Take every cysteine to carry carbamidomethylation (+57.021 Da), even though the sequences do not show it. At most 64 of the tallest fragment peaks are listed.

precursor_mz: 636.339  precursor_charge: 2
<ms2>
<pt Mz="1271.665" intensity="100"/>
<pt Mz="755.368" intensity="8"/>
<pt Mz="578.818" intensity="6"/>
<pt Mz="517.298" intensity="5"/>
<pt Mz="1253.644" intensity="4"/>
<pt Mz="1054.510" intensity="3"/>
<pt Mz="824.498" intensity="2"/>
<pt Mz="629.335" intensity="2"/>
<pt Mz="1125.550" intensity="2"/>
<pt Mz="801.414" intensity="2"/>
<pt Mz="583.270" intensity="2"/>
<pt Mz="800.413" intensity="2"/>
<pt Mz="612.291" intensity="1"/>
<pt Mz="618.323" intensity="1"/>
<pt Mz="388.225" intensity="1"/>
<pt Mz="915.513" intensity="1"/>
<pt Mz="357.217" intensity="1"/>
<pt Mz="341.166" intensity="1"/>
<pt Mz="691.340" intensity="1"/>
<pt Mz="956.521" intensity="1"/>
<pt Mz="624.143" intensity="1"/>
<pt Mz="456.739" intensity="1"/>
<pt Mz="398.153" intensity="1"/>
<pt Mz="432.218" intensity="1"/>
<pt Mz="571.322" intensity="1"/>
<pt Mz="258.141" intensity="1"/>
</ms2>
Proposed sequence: DRLSPADLADAK (fairly confident)
Calculated mass: 1270.6517 Da; Species: Caulobacter vibrioides; Residues the ladder does not order: R2-S4, P5-D7, L8-D10
Peak assignments: 755.368 [b7]; 578.818 [y11^2+]; 517.298 [y5]; 1054.510 [b10]; 1125.550 [b11]; 800.413 [y8]

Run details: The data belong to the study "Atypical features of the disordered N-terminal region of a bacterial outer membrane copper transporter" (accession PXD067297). The sample comes from Caulobacter vibrioides NA1000. Experimental condition: strain: NA1000; medium: PYE. The proteins had been digested by trypsin. The mass spectrometer used for acquisition was timsTOF Pro.